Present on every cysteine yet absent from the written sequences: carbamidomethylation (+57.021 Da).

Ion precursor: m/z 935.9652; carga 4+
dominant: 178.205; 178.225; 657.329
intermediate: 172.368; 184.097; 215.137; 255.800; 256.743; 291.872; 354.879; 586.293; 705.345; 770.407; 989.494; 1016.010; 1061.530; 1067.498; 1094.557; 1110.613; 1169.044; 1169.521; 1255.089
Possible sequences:
1) ELGYVTLMCGDGTNDVGALK(+114.04)HADVGVALLANAPER | low
Peaks accounted for:
586.293 → y5
657.329 → y6
770.407 → y7
1110.613 → y11
1067.498 → b9
215.137 → a2

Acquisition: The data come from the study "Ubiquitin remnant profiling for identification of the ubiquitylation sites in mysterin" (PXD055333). Sample organism: Homo sapiens. Recorded for this sample: strain: HEK293T; material: cells; genotype: mysterin RING finger mutant (H4014N) overexpression; extract: K-ε-GG ubiquitin remnant peptide enrichment. Proteolysis: trypsin. Acquisition details: instrument Orbitrap Fusion Lumos, fragmentation HCD.